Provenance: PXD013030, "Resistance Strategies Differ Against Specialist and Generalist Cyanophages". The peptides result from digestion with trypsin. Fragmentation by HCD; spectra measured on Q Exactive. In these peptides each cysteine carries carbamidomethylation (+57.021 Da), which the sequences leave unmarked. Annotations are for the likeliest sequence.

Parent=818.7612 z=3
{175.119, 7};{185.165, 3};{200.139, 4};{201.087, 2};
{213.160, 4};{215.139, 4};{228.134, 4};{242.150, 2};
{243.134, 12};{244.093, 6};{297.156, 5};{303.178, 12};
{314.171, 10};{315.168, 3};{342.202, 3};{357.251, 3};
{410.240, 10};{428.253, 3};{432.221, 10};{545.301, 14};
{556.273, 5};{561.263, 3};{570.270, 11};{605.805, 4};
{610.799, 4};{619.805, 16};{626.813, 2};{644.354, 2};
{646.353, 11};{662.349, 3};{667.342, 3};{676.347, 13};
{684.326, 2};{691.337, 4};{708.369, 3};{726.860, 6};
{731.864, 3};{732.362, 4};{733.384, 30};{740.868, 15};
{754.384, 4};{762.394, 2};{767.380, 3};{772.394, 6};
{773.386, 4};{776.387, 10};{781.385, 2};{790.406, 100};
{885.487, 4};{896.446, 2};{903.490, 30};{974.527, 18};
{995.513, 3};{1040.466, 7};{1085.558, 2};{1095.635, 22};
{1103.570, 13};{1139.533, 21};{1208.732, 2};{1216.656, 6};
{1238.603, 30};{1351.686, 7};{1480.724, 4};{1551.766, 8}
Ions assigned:
175.119 y(1)
303.178 y(2)
432.221 y(3)
545.301 y(4)
646.353 y(5)
733.384 y(6)
790.406 y(7)
903.490 y(8)
974.527 y(9)
1103.570 y(10)
1216.656 y(11)
244.093 b(2)
781.385 b(7)
1040.466 b(10)
1139.533 b(11)
570.270 b(11)++
1238.603 b(12)
619.805 b(12)++
1351.686 b(13)
676.347 b(13)++
1480.724 b(14)
740.868 b(14)++
1551.766 b(15)
776.387 b(15)++
315.168 y(5)-NH3++
772.394 y(7)-H2O
773.386 y(7)-NH3
885.487 y(8)-H2O
1085.558 y(10)-H2O
561.263 b(11)-H2O++
610.799 b(12)-H2O++
667.342 b(13)-H2O++
731.864 b(14)-H2O++
732.362 b(14)-NH3++
767.380 b(15)-H2O++
896.446 b(18)-NH3++
185.165 internal VL-CO
201.087 internal EA
213.160 internal VL
215.139 internal TI
242.150 internal AIG
243.134 internal LE
314.171 internal DVV
342.202 internal VLE
Call: DQSTVLHSGDVVLEAIGSTIEQR (prob. 0.90)
Calculated mass: 2453.2398 Da
Intensity explained: 84%
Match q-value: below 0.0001
Residues the ladder does not order: D1-Q2, S3-H7, S8-D10